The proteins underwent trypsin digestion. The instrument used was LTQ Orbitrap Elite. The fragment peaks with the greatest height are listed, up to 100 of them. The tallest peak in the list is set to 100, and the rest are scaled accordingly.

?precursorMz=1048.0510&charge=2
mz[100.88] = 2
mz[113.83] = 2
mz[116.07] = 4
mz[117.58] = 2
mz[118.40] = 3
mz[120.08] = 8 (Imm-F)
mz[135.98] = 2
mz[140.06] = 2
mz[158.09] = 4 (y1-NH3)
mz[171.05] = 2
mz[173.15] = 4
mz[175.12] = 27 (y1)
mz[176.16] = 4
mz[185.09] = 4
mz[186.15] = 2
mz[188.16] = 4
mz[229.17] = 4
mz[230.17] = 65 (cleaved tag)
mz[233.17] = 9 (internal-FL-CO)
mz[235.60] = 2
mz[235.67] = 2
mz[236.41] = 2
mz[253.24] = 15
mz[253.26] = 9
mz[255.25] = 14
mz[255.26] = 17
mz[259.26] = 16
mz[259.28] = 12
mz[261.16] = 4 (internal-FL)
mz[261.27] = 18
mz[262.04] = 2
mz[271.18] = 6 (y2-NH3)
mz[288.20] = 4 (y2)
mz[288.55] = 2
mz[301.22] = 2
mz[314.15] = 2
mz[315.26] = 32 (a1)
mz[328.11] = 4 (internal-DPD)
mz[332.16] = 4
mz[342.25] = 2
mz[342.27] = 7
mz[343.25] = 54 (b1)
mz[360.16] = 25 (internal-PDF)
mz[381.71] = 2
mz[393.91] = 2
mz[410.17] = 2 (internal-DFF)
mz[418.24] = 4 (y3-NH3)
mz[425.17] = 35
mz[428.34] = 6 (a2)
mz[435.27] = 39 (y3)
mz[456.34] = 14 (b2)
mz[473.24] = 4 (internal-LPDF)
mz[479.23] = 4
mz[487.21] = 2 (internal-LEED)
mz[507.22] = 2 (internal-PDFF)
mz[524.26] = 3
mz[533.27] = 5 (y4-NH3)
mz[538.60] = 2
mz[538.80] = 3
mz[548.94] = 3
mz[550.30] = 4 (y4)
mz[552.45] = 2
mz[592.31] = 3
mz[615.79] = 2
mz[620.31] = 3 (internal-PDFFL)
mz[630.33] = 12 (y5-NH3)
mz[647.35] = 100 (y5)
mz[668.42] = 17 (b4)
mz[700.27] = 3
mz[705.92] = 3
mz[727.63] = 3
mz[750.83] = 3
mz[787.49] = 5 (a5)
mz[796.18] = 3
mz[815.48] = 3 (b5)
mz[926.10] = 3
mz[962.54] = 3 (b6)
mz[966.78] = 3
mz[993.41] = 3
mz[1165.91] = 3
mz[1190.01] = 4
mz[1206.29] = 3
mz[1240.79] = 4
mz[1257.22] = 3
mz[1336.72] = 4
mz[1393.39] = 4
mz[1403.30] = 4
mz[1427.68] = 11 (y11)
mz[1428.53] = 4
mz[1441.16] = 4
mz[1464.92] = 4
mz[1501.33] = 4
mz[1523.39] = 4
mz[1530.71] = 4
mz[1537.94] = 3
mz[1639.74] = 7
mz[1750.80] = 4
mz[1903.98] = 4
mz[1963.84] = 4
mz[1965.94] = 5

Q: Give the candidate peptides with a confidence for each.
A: [+229.1629]-LLPDFFLEEDPDFLR (99%)

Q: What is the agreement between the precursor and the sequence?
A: The error is -0.1 ppm, given a calculated m/z of 1048.0511.

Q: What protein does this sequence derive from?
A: Hydroxysteroid dehydrogenase-like protein 2 (MGAL_10B011465, A0A8B6BVE0), residues 271 to 285.